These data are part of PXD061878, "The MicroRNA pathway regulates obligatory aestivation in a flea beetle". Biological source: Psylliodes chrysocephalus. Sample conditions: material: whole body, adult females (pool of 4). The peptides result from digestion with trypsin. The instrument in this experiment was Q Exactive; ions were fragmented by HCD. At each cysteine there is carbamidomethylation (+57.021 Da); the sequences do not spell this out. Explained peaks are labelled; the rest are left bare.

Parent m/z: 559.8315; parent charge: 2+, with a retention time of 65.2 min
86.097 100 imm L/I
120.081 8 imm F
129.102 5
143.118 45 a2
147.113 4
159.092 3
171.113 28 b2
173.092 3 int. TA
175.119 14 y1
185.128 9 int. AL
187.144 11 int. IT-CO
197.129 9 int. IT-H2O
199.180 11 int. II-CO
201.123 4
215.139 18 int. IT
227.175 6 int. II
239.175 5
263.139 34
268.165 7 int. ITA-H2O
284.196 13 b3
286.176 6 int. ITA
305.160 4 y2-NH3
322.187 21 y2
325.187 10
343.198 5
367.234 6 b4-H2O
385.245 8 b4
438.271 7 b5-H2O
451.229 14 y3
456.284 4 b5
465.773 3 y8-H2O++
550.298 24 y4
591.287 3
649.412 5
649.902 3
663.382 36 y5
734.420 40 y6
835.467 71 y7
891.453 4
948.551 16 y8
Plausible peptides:
1. GIITALVEFR | 0.99
Formula: C52H87N13O14 | Calculated mass: 1117.6495 Da | Mass error: -1.0 ppm | Matched intensity: 86% | Bond coverage: 8 of 9 | Residues the ladder does not order: G1-I2